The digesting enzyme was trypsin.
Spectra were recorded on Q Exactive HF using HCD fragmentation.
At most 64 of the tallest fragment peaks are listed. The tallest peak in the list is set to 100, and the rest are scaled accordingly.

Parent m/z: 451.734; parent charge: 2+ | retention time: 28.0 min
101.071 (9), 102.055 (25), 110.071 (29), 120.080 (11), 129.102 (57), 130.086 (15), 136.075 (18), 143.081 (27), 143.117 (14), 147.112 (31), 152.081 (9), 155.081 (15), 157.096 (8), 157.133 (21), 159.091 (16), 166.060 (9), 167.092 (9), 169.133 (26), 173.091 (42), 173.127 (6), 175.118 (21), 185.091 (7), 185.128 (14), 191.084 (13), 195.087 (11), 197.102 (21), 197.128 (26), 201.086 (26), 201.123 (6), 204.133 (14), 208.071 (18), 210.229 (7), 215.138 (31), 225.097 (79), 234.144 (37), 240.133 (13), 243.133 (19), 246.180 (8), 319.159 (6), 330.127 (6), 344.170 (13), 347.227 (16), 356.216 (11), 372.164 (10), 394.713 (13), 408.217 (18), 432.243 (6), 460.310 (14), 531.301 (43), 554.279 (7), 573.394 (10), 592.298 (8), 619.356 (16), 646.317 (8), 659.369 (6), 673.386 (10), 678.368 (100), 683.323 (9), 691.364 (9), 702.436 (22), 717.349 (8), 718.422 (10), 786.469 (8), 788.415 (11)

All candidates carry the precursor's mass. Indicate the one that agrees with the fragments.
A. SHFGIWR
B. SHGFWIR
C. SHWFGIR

A, SHFGIWR. Matches among the b and y ions: 6 for A, 4 for B and 4 for C.

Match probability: 90%
Marked peaks: 175.118 -> y1 | 531.301 -> y4 | 678.368 -> y5 | 408.217 -> y6^2+ | 225.097 -> b2 | 372.164 -> b3 | 197.102 -> a2 | 344.170 -> a3 | 110.071 -> imm. H | 120.080 -> imm. F | 159.091 -> imm. W